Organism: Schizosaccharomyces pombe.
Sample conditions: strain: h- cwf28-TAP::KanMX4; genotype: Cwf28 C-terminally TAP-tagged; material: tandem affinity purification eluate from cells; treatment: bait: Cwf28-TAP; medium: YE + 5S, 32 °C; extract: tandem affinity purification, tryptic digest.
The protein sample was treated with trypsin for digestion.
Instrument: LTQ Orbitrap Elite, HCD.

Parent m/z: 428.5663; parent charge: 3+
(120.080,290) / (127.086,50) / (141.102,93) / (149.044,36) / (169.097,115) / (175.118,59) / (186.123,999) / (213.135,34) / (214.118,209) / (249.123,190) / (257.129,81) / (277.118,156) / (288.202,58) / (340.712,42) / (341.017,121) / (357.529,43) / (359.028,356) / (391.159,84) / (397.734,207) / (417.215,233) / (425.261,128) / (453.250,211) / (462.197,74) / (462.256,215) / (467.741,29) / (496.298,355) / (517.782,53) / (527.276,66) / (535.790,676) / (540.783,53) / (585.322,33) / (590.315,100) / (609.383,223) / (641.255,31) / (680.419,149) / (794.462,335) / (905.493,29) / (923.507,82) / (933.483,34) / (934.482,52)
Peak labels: 120.080 [imm(F)]; 175.118 [y1]; 186.123 [a2]; 213.135 [y3²⁺]; 214.118 [b2]; 249.123 [int FE-CO]; 277.118 [int FE]; 288.202 [y2]; 340.712 [y6²⁺]; 357.529 [y9³⁺]; 391.159 [int FEN]; 397.734 [y7²⁺]; 425.261 [y3]; 453.250 [y8-H2O²⁺]; 462.197 [int FENA]; 462.256 [y8²⁺]; 496.298 [y4]; 527.276 [y9-NH3²⁺]; 535.790 [y9²⁺]; 585.322 [y10²⁺]; 609.383 [y5]; 680.419 [y6]; 794.462 [y7]; 905.493 [y8-H2O]; 923.507 [y8]
Best hit: NVFENALAHLR
Confidence: 0.99
Modified residues: none
Residues whose order the peaks leave open: none